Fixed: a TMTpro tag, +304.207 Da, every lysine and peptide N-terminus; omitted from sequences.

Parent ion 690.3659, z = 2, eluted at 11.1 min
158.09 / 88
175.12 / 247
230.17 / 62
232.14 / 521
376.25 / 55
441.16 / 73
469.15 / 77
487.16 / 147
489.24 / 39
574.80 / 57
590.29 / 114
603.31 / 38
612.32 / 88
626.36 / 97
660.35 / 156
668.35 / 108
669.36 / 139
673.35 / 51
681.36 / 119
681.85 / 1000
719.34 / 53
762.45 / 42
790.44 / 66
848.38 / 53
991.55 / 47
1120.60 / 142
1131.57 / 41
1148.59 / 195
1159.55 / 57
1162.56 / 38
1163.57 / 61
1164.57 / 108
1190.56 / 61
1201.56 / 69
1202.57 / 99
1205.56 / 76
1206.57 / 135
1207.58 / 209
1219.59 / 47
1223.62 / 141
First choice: AREETGAEGR
Estimated probability: 99%
Precursor error: +3.4 ppm; Matched intensity: 57%; Bonds covered: 7 of 9; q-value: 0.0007; Measured neutral mass: 1378.717 Da; Residues whose order the peaks leave open: G6-E8
Matched peaks: 158.09 y1-NH3, 175.12 y1, 232.14 y2, 376.25 b1, 489.24 y5, 574.80 b8(2+), 590.29 y6, 603.31 b9(2+), 681.36 precursor-H2O(2+), 681.85 precursor-NH3(2+), 719.34 y7, 762.45 a4, 790.44 b4, 848.38 y8, 1120.60 a8, 1131.57 b8-NH3, 1148.59 b8

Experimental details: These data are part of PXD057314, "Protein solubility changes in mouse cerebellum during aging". Species sampled: Mus musculus. Recorded for this sample: run type: fraction series; material: cerebellum; fraction: 20. The sample was digested using trypsin. Instrument: Orbitrap Exploris 480; fragmentation: HCD.